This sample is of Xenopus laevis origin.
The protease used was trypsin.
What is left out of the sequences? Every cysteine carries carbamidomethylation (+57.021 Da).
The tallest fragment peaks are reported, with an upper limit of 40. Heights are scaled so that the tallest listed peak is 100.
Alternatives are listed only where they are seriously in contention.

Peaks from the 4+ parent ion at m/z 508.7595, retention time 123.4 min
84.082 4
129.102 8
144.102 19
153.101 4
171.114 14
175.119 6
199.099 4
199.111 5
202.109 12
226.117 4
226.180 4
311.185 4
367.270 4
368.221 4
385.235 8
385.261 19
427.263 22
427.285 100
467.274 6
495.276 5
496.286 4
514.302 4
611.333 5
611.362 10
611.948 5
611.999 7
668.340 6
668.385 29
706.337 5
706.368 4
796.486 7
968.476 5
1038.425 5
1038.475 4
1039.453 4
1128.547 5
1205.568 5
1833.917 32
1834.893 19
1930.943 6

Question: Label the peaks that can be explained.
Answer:
84.08 → K-NH3 immonium
171.11 → a2
175.12 → y1
199.11 → b2
311.19 → int. PGR
368.22 → y3-NH3
385.26 → y3
495.28 → int. PGRPS
496.29 → y4-H2O
514.30 → y4
611.36 → y5
611.95 → y17+++
668.39 → y6
796.49 → y7
1128.55 → y10
1833.92 → y17
1834.89 → y17 M+1
1930.94 → y18

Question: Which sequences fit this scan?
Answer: TPPGRPSPNCGDKGPEPLR
Confidence: very strong, 99%

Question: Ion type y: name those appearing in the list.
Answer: y1, y3, y4, y5, y6, y7, y10, y17 and y18.

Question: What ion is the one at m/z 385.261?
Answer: The annotation at m/z 385.261 is y3, which stands for the last 3 residues (PLR), charge 1+.